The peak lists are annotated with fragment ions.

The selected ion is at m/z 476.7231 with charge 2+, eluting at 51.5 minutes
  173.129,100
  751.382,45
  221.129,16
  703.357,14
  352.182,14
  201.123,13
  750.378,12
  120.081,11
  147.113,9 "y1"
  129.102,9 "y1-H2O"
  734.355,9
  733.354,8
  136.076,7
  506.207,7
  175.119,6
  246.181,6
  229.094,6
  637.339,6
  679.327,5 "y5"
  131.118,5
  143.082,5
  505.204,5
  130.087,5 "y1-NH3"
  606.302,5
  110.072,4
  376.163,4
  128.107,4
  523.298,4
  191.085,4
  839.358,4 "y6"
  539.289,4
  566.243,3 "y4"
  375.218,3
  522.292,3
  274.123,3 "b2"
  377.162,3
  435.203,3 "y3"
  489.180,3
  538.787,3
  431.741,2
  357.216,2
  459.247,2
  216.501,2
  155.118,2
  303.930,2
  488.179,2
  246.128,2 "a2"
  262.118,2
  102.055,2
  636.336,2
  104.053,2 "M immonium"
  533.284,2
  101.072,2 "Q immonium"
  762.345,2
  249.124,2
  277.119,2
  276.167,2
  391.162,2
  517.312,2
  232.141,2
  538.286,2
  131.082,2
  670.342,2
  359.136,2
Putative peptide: LC(+57.02)LMC(+57.02)QK (90%)
Mods: carbamidomethylation on C2 and carbamidomethylation on C5 | Chemical formula: C38H69N11O11S3 | Monoisotopic mass: 951.4340 Da | Precursor mass error: -2.5 ppm | Share of listed intensity explained: 11% | Bonds covered: 5 of 6 | Protein: RING finger protein 214 (Rnf214, Q8BFU3) | Position in protein: 622-628 | Neutral mass: 951.432 Da | Residues the ladder does not order: C5-Q6

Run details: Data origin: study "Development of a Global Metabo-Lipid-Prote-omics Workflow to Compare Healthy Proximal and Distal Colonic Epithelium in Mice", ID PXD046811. Material from Mus musculus was analysed. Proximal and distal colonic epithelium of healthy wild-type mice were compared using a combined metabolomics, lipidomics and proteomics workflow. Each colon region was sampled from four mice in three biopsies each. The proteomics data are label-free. Sample details: genotype: wild type; health: healthy. Proteins were digested with trypsin. Acquisition details: instrument Q Exactive HF-X, fragmentation HCD.